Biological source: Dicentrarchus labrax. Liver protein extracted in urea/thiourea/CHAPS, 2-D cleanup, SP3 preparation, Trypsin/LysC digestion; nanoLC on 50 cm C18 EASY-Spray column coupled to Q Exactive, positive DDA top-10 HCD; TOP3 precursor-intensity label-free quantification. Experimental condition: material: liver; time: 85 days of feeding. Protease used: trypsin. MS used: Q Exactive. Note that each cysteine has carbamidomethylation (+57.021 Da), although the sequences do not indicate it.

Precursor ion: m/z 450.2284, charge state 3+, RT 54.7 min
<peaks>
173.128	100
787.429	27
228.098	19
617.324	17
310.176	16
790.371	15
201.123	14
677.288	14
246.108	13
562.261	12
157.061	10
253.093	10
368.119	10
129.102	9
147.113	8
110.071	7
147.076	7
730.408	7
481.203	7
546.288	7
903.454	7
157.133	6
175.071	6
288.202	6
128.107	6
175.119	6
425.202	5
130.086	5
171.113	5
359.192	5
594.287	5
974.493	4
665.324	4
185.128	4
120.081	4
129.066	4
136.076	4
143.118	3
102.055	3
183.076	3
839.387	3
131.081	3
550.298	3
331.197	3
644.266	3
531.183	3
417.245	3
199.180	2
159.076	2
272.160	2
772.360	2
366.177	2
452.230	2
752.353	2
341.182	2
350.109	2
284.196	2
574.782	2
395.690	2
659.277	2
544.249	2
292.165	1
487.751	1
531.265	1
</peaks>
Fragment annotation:
* 147.113 = y1
* 310.176 = y2
* 425.202 = y3
* 562.261 = y4
* 677.288 = y5
* 790.371 = y6
* 395.690 = y6++
* 903.454 = y7
* 452.230 = y7++
* 974.493 = y8
* 487.751 = y8++
* 531.265 = y9++
* 574.782 = y10++
* 201.123 = b2
* 129.102 = y1-H2O
* 130.086 = y1-NH3
* 292.165 = y2-H2O
* 147.076 = y2-NH3++
* 544.249 = y4-H2O
* 659.277 = y5-H2O
* 772.360 = y6-H2O
* 173.128 = a2
* 131.081 = int(SA-CO)
* 157.061 = int(SS-H2O)
* 157.133 = int(AL-CO)
* 159.076 = int(SA)
* 175.071 = int(SS)
* 185.128 = int(AL)
* 228.098 = int(SSA-H2O)
* 246.108 = int(SSA)
* 253.093 = int(DH)
* 272.160 = int(SAL)
* 359.192 = int(LSSA)
* 366.177 = int(IDH)
* 368.119 = int(DHD)
* 481.203 = int(IDHD)
* 531.183 = int(DHDY)
* 110.071 = Imm-H
* 136.076 = Imm-Y
Interpretation: SLSSALIDHDYK, probability 0.99
Monoisotopic mass: 1347.6670 Da | Matched intensity: 72% | Bond coverage: 10 of 11 | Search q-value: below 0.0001 | Precursor neutral mass: 1347.663 Da | Residues whose order the peaks leave open: S1-L2